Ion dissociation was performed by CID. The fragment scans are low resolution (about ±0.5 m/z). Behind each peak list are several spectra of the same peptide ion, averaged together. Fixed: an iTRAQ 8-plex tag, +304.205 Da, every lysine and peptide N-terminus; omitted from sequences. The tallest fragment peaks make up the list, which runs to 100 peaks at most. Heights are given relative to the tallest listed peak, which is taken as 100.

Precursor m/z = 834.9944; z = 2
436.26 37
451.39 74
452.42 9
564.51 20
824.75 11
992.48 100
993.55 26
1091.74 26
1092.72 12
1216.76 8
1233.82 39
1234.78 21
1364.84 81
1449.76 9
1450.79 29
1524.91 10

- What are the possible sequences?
  MAADAIDLLK (0.99)

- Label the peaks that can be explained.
  b7 = 992.48; y1 = 451.39; y9 = 1233.82; b1 = 436.26; y7 = 1091.74; b7 isotope = 993.55; y9 isotope = 1234.78; y2 = 564.51; y7 isotope = 1092.72; y1 isotope = 452.42; y9-NH3 = 1216.76

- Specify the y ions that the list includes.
  y1, y2, y7 and y9.

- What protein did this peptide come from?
  ATP phosphoribosyltransferase 1, chloroplastic (HISN1A, Q9S762), residues 88 to 97.